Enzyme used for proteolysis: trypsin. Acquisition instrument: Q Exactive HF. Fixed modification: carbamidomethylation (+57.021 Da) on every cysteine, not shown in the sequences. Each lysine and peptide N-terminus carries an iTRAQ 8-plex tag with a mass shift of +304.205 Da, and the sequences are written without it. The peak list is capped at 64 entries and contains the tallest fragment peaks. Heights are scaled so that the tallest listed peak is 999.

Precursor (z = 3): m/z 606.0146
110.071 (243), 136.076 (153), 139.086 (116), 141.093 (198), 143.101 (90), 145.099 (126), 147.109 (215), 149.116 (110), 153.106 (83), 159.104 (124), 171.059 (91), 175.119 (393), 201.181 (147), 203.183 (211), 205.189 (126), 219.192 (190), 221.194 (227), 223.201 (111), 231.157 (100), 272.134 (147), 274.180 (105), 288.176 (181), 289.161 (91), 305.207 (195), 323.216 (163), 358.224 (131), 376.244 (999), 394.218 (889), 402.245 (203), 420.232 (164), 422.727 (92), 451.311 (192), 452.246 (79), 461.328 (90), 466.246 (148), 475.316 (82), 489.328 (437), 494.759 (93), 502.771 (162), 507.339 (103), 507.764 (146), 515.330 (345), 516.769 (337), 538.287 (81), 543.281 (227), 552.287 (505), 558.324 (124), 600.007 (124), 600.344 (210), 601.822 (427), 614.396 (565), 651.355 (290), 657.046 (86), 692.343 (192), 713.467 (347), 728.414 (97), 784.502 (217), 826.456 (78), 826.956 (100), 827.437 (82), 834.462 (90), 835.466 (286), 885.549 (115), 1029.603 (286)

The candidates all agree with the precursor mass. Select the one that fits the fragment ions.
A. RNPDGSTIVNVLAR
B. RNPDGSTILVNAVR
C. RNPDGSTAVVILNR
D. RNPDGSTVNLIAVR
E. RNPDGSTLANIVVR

C
The number of matched b and y ions is 10 for A, 10 for B, 18 for C, 10 for D and 10 for E.

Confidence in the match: confident
Marked peaks: 175.119 y1, 231.157 b1^2, 272.134 y2-NH3, 288.176 b2^2, 289.161 y2, 394.218 b4^2, 402.245 y3, 422.727 b5^2, 466.246 b6^2, 507.764 b7-H2O^2, 515.330 y4, 516.769 b7^2, 543.281 b8-H2O^2, 552.287 b8^2, 558.324 b2-NH3, 600.007 precursor-H2O^3, 600.344 precursor-NH3^3, 601.822 b9^2, 614.396 y5, 651.355 b10^2, 713.467 y6, 784.502 y7, 826.456 b5-H2O, 827.437 b5-NH3, 885.549 y8, 1029.603 y10